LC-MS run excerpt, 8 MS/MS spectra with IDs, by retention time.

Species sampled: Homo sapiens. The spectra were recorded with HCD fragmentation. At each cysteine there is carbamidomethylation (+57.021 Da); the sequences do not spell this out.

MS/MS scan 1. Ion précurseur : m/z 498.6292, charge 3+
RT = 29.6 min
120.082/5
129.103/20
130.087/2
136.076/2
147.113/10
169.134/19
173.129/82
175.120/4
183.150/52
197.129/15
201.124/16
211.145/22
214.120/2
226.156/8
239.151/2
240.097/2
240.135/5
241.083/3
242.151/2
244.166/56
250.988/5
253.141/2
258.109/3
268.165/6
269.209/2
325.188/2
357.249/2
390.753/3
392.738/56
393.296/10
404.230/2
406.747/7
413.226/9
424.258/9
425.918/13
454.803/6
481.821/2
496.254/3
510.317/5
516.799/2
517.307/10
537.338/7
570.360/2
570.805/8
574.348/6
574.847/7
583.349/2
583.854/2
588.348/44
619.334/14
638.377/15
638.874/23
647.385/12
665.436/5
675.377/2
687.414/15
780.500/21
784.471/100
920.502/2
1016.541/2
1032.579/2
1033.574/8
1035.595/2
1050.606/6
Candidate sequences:
  SLQEQKPLNVIPK (99%)
Mods: none | Chemical formula: C67H116N18O20 | Explained intensity: 40%
Fragment matches: 147.11 y1+, 244.17 y2+, 357.25 y3+, 570.36 y5+, 780.50 y7+, 390.75 y7++, 454.80 y8++, 583.35 y10++, 647.39 y11++, 201.12 b2+, 129.10 y1-H2O+, 130.09 y1-NH3+, 226.16 y2-H2O+, 510.32 y9-NH3++, 574.35 y10-H2O++, 574.85 y10-NH3++, 638.38 y11-H2O++, 638.87 y11-NH3++, 173.13 a2+, 325.19 int(PLN), 424.26 int(PLNV), 537.34 int(PLNVI), 583.85 y10++ isotope

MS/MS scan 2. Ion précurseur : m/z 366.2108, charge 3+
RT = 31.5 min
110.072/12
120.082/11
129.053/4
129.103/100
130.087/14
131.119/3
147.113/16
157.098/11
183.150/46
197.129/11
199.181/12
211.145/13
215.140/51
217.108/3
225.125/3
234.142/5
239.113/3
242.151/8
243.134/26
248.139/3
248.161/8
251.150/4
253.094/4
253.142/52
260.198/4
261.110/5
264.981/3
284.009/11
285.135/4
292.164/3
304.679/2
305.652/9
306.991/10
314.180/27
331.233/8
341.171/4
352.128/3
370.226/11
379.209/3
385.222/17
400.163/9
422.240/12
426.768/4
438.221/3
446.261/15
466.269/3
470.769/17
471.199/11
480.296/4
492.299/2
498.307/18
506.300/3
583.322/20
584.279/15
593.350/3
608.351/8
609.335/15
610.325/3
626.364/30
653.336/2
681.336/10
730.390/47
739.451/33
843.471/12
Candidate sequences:
  GVPIFHDALK (99%)
Mods: none | Chemical formula: C52H81N13O13 | Explained intensity: 42%
Fragment matches: 147.11 y1+, 260.20 y2+, 331.23 y3+, 446.26 y4+, 583.32 y5+, 292.16 y5++, 730.39 y6+, 843.47 y7+, 422.24 y7++, 470.77 y8++, 314.18 y8+++, 157.10 b2+, 130.09 y1-NH3+, 129.10 a2+, 400.16 int(FHD), 471.20 int(FHDA), 681.34 int(PIFHDA), 110.07 imm. H, 120.08 imm. F

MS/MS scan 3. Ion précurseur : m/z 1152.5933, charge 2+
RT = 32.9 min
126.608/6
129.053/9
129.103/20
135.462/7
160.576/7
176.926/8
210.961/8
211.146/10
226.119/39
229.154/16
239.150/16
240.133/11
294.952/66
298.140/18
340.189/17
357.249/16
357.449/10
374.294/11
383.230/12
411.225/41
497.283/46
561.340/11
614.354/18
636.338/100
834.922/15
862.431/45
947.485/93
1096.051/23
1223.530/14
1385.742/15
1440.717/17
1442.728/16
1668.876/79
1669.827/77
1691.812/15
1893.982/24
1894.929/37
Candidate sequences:
  LPEAPQPEGPATSSSLQEQKPL (90%)
Mods: none | Chemical formula: C100H162N26O36 | Explained intensity: 60%
Fragment matches: 229.15 y2+, 357.25 y3+, 614.35 y5+, 1385.74 y13+, 1442.73 y14+, 1668.88 y16+, 834.92 y16++, 1893.98 y18+, 947.49 y18++, 1096.05 y21++, 211.15 b2+, 340.19 b3+, 411.23 b4+, 636.34 b6+, 862.43 b8+, 383.23 a4+, 226.12 int(PQ), 298.14 int(PEA)

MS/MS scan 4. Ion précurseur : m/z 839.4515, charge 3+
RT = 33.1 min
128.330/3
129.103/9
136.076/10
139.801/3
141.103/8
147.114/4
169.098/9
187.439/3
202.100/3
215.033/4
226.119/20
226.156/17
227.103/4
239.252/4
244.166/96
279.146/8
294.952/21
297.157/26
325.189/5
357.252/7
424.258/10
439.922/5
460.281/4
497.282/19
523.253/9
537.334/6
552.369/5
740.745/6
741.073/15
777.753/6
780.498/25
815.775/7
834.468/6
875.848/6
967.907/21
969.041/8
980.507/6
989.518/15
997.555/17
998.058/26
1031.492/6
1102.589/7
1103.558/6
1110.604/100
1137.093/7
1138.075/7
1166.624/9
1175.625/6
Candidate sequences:
  APQPEGPATSSSLQEQKPLNVIPK (90%)
Mods: none | Chemical formula: C110H182N30O37 | Explained intensity: 67%
Fragment matches: 147.11 y1+, 244.17 y2+, 357.25 y3+, 780.50 y7+, 834.47 y15++, 969.04 y18++, 997.56 y19++, 1110.60 y21++, 815.78 y23+++, 169.10 b2+, 297.16 b3+, 523.25 b5+, 1137.09 b22++, 129.10 y1-H2O+, 226.16 y2-H2O+, 279.15 b3-H2O+, 141.10 a2+, 226.12 int(PQ), 227.10 int(PE), 325.19 int(PLN), 424.26 int(PLNV), 998.06 y19++ isotope

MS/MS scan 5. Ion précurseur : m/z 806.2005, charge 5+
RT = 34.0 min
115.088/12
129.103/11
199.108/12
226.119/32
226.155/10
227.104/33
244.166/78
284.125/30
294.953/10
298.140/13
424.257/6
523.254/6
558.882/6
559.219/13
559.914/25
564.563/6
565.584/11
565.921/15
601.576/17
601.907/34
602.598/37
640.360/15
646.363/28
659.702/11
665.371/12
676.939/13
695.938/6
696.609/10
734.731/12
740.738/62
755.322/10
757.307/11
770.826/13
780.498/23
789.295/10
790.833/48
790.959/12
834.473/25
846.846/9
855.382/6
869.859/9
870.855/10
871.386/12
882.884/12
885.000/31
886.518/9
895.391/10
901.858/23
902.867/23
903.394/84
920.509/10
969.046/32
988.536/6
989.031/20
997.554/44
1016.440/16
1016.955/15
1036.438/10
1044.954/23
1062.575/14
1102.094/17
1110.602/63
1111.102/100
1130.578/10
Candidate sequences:
  CTMGPHCAEKLPEAPQPEGPATSSSLQEQKPLNVIPK (90%)
Mods: only the fixed ones | Chemical formula: C172H280N48O57S3 | Explained intensity: 50%
Fragment matches: 244.17 y2+, 780.50 y7+, 790.96 y14++, 834.47 y15++, 885.00 y16++, 920.51 y17++, 969.05 y18++, 646.36 y18+++, 997.55 y19++, 665.37 y19+++, 1110.60 y21++, 740.74 y21+++, 129.10 y1-H2O+, 226.16 y2-H2O+, 989.03 y19-NH3++, 1102.09 y21-NH3++, 895.39 b16-H2O++, 226.12 int(GPA), 284.13 int(PEG), 298.14 int(PEA), 424.26 int(PLNV), 523.25 int(PEAPQ), 1111.10 y21++ isotope

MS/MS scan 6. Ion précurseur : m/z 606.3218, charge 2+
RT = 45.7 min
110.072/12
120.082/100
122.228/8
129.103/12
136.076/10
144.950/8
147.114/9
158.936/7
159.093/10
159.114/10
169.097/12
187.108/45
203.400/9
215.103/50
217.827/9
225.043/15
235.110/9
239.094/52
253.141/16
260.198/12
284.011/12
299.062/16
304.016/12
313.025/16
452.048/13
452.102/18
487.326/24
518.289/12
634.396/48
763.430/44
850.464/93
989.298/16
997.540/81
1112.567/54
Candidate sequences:
  VDFSEFLNIK (99%)
Mods: none | Chemical formula: C57H86N12O17 | Explained intensity: 62%
Fragment matches: 147.11 y1+, 260.20 y2+, 487.33 y4+, 634.40 y5+, 850.46 y7+, 997.54 y8+, 1112.57 y9+, 215.10 b2+, 129.10 y1-H2O+, 187.11 a2+, 235.11 int(FS), 120.08 imm. F

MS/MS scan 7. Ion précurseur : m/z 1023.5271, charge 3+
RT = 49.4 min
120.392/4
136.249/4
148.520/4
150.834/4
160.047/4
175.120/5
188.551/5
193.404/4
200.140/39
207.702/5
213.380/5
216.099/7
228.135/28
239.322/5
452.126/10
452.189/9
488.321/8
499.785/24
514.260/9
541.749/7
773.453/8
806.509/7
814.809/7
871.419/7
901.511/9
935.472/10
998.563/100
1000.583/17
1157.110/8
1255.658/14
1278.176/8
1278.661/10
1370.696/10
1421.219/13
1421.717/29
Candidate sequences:
  NISQALEMALEQKELDQEPGAGLDSLIR (90%)
Mods: none | Chemical formula: C130H218N36O47S | Explained intensity: 68%
Fragment matches: 175.12 y1+, 488.32 y4+, 773.45 y7+, 901.51 y9+, 998.56 y10+, 499.79 y10++, 1255.66 y12+, 1370.70 y13+, 1421.22 y26++, 228.14 b2+, 514.26 b5+, 200.14 a2+, 216.10 int(SQ), 1421.72 y26++ isotope

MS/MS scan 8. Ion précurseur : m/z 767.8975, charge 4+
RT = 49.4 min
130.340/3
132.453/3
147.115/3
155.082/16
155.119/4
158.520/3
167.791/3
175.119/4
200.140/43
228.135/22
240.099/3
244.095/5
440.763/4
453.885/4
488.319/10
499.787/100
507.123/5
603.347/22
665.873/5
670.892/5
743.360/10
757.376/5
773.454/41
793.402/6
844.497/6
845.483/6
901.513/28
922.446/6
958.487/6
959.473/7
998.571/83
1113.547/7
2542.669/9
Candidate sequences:
  NISQALEMALEQKELDQEPGAGLDSLIR (90%)
Mods: none | Chemical formula: C130H218N36O47S | Explained intensity: 79%
Fragment matches: 175.12 y1+, 488.32 y4+, 603.35 y5+, 773.45 y7+, 844.50 y8+, 901.51 y9+, 998.57 y10+, 499.79 y10++, 228.14 b2+, 793.40 b14++, 200.14 a2+, 155.08 int(PG), 244.10 int(DQ)